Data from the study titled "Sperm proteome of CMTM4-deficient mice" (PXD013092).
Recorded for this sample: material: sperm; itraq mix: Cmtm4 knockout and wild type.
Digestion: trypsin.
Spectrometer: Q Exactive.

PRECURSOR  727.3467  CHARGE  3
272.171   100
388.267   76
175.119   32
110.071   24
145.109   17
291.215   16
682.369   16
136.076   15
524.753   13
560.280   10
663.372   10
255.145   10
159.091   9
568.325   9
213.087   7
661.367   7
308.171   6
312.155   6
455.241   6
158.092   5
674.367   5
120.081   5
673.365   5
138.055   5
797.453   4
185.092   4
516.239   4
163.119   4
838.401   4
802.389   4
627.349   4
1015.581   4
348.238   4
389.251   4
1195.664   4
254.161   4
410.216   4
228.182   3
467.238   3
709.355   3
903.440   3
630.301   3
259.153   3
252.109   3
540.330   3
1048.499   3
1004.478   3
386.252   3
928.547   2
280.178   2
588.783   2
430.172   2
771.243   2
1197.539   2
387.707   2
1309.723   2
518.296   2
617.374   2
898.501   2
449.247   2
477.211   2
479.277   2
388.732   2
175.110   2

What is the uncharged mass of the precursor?
2179.018 Da, found by subtracting 1.00728 from the m/z and multiplying the difference by 3.

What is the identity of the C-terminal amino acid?
Arginine, written R.

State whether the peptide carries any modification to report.
Yes. What should be reported: an iTRAQ 4-plex tag on the N-terminus.

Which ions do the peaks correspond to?
m/z 175.119: y_1 +R
m/z 272.171: y_2 +P
m/z 802.389: y_6
m/z 903.440: y_7 +T
m/z 1004.478: y_8 +T
m/z 308.171: b_1 +(+144.10)-Y
m/z 455.241: b_2 +F
m/z 568.325: b_3 +L
m/z 682.369: b_4 +N
m/z 410.216: b_5^2 +H
m/z 467.238: b_6^2 +N
m/z 1048.499: b_7 +D
m/z 524.753: b_7^2
m/z 588.783: b_8^2 +Q
m/z 158.092: y_1-NH3
m/z 254.161: y_2-H2O
m/z 255.145: y_2-NH3
m/z 516.239: b_7-NH3^2
m/z 630.301: b_9-H2O^2
m/z 280.178: a_1
m/z 540.330: a_3
m/z 185.092: internal-DP-CO
m/z 213.087: internal-DP
m/z 252.109: internal-NH
m/z 430.172: internal-WQD
m/z 110.071: imm(H)
m/z 120.081: imm(F)
m/z 136.076: imm(Y)
m/z 159.091: imm(W)
m/z 145.109: tag ion

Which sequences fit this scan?
(+144.10)-YFLNHNDQTTTWQDPR, almost certain, 99%

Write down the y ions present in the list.
y1, y2, y6, y7 and y8.

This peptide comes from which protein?
Transcriptional coactivator YAP1 (Yap1, P46938), residues 173 to 188.

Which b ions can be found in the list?
b1, b2, b3, b4, b5, b6, b7 and b8.

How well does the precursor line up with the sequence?
The computed m/z is 727.3474; the error is therefore -1.0 ppm.